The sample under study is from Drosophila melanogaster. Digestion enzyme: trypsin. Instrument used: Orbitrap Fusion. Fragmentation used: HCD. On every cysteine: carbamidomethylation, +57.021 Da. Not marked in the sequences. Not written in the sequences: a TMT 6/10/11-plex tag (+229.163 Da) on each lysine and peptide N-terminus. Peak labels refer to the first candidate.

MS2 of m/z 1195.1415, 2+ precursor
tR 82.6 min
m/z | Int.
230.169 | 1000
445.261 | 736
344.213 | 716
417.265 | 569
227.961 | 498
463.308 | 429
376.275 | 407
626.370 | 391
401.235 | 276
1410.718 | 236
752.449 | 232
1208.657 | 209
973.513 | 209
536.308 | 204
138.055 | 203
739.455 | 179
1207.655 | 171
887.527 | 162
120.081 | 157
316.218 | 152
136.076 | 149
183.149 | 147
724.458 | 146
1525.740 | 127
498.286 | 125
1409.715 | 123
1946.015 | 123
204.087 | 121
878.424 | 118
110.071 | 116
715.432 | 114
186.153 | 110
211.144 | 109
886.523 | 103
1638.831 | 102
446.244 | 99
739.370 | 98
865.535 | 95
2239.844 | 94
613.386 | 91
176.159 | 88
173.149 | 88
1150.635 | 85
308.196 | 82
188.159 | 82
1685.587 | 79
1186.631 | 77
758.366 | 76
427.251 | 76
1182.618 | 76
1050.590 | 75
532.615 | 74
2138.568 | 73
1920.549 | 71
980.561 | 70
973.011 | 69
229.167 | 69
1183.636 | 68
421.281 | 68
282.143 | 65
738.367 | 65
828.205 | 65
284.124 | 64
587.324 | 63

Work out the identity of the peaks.
y1 = 376.275, y2 = 463.308, y3 = 626.370, y4 = 739.455, y5 = 886.523, y7 = 1150.635, y8 = 1207.655, y10 = 1409.715, y15(2+) = 973.011, b1 = 344.213, b2 = 445.261, b5 = 752.449, b6 = 865.535, b7 = 980.561, b9 = 1182.618, b2-18 = 427.251, a1 = 316.218, a2 = 417.265, a5 = 724.458, parent-17(2+) = 1186.631, internal-PI-28 = 183.149, internal-PI = 211.144, internal-PPI = 308.196, internal-PPIL = 421.281, internal-PPILD = 536.308, imm. F = 120.081, imm. Y = 136.076, tag ion = 230.169, y8 isotope = 1208.657

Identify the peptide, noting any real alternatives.
NTPPILDSDGTYFLYSK (secure, 99%)

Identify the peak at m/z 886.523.
m/z 886.523: y5, the last 5 residues (FLYSK), charge 1+.

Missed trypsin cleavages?
No site was missed.